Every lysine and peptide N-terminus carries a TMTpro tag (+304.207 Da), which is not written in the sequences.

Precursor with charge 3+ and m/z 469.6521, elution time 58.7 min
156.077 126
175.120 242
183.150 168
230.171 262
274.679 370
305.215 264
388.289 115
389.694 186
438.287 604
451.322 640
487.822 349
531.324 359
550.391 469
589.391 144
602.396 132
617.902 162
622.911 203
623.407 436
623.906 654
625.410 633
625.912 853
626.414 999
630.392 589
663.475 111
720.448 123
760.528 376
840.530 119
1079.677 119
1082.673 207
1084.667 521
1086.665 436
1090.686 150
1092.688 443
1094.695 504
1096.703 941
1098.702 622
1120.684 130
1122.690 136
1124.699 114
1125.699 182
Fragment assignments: 451.32 is y1, 550.39 is y2, 663.48 is y3, 760.53 is y4, 274.68 is b2++, 531.32 is b2-NH3, 630.39 is b3-NH3, 840.53 is b5-NH3, 305.22 is intact tag
Leading candidate: SRVPLVK
Confidence: 99%
Monoisotopic mass: 1405.9266 Da | Share of listed intensity explained: 23% | Cleavages seen: 5 of 6 | Protein: Ensconsin (Map7, O88735) | Taxon: Mus musculus | Residues the ladder does not order: S1-R2

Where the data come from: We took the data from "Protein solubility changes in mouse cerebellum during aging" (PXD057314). The biological material was derived from Mus musculus. Sample details: run type: fraction series; material: cerebellum; fraction: 20. The digestion used trypsin. Acquisition: HCD on Orbitrap Exploris 480.